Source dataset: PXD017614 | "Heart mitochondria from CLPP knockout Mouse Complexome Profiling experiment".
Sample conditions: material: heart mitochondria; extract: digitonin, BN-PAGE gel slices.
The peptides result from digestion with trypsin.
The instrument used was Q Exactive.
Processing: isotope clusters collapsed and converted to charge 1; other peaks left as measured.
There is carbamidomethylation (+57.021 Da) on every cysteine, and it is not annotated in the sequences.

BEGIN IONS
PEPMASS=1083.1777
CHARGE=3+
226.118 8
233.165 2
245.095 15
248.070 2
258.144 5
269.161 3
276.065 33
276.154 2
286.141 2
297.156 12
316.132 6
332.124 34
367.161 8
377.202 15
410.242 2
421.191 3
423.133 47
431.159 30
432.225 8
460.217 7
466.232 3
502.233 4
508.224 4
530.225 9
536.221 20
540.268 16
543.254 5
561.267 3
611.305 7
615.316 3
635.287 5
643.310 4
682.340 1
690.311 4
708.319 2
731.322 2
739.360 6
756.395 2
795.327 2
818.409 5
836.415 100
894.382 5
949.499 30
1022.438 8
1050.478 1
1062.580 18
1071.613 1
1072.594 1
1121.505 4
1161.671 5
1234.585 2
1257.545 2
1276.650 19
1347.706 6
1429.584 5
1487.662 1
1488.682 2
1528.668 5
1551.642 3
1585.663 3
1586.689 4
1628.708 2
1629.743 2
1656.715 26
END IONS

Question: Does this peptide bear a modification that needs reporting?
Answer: Affirmative: oxidation on M17.

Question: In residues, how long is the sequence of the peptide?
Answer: 30 residues in total.

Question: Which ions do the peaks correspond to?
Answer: 276.15: y2; 377.20: y3; 540.27: y4; 611.31: y5; 682.34: y6; 739.36: y7; 836.42: y8; 949.50: y9; 1062.58: y10; 1161.67: y11; 1347.71: y13; 276.07: b2; 423.13: b3; 536.22: b4; 635.29: b5; 1257.55: b10; 1429.58: b12; 1528.67: b13; 1585.66: b14; 1656.72: b15; 258.14: y2-H2O; 297.16: y5-H2O++; 818.41: y8-H2O; 248.07: a2; 508.22: a4; 226.12: internal-GAP; 245.10: internal-PM(ox); 286.14: internal-ADV; 316.13: internal-APM(ox); 421.19: internal-CFI; 431.16: internal-PM(ox)AD; 460.22: internal-PGAAY; 530.23: internal-PM(ox)ADV; 561.27: internal-PGAAYT; 643.31: internal-PM(ox)ADVI

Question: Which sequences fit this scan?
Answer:
1) DCFIVYQGHHGDVGAPM(ox)ADVILPGAAYTEK | 0.99